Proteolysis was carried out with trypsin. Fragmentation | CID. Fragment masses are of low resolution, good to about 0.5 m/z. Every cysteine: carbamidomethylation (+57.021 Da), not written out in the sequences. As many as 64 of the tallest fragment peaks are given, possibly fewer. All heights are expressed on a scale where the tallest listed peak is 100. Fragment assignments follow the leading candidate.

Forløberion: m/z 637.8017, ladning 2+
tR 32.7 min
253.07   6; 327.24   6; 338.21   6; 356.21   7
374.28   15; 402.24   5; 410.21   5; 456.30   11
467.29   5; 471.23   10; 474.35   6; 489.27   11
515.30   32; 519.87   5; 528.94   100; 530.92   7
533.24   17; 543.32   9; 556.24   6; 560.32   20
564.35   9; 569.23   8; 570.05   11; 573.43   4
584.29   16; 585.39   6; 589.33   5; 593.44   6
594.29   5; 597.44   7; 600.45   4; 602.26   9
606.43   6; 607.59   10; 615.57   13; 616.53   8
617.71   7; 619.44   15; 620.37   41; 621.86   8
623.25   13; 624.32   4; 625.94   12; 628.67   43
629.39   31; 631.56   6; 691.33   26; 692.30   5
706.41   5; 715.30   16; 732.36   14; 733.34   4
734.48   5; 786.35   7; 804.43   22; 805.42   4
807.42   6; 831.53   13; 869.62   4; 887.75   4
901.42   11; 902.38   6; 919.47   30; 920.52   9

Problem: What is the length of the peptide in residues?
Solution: The peptide has 11 residues.

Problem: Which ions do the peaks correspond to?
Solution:
* 374.28 = y3 +AQR
* 489.27 = y4 +D
* 560.32 = y5 +A
* 691.33 = y6 +M
* 804.43 = y7 +L
* 919.47 = y8 +D
* 528.94 = y9^2+ +H
* 564.35 = y10^2+ +A
* 471.23 = b4
* 584.29 = b5 +L
* 715.30 = b6 +M
* 786.35 = b7 +A
* 901.42 = b8 +D
* 543.32 = y5-NH3
* 338.21 = b3-H2O
* 628.67 = precursor-H2O^2+
* 585.39 = b5 13C
* 692.30 = y6 13C
* 805.42 = y7 13C
* 920.52 = y8 13C

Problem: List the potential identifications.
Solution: FAHDLMADAQR (prob. 99%)

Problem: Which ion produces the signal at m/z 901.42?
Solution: The peak at m/z 901.42 is the ion b8, which here means the first 8 residues (FAHDLMAD), charge 1+.

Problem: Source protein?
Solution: Arylsulfatase A (ARSA, P15289), residues 204 to 214.